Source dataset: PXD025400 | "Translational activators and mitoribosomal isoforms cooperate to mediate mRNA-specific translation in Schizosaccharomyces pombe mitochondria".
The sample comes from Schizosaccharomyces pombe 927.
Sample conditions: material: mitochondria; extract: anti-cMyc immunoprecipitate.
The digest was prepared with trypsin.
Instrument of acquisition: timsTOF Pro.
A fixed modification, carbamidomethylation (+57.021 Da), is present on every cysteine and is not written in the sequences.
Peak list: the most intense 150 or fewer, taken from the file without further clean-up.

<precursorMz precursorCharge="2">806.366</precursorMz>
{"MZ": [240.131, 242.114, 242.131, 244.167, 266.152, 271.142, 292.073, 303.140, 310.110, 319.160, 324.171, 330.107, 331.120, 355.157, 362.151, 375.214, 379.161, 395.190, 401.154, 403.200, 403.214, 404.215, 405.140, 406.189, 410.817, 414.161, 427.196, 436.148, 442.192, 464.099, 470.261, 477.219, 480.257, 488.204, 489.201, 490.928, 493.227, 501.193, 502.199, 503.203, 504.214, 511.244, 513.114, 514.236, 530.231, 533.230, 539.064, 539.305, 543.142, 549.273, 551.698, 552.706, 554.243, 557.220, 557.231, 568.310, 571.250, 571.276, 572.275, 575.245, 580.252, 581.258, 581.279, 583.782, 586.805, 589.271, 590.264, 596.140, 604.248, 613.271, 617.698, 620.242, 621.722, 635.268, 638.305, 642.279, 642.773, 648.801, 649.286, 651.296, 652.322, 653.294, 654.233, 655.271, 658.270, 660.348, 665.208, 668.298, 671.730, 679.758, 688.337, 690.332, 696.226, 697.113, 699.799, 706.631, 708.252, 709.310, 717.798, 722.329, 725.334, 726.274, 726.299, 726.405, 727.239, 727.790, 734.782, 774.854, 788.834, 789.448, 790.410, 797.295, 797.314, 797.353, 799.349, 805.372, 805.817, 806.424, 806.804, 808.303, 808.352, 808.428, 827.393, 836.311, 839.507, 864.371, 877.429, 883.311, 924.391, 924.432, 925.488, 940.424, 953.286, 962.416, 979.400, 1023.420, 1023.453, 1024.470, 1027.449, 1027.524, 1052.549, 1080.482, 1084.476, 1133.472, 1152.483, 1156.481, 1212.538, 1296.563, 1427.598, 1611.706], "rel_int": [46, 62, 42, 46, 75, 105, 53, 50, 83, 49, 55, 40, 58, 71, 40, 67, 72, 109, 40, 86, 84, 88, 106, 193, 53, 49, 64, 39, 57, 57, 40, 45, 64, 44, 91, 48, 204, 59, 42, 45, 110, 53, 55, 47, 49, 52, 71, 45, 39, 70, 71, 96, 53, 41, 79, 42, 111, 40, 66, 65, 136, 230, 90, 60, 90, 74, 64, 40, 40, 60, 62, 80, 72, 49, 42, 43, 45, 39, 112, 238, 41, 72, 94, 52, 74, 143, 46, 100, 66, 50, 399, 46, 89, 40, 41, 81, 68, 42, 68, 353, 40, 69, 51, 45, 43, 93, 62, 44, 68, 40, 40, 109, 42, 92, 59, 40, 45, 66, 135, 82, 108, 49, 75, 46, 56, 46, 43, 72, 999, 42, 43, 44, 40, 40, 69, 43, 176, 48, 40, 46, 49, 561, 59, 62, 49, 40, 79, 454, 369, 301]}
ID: AIMSEGVSDAASSSGDK
Certainty: secure
Next best: n/a
Modified residues: none | Elemental formula: C63H106N18O29S | Backbone bonds with an ion: 12 of 16 | Protein: Nuclear control of ATPase protein 2 (nca2, O74963) | Protein's organism: Schizosaccharomyces pombe | Neutral mass: 1610.717 Da
Assigned peaks: y3 319.160, b4 403.200, y4 406.189, y5 493.227, b5-H2O 514.236, b6-H2O 571.250, y6 580.252, b6 589.271, y7 651.296, b7 688.337, y8 722.329, parent-H2O++ 797.353, y10 924.391, y11 1023.453, y12 1080.482, y14 1296.563, y15 1427.598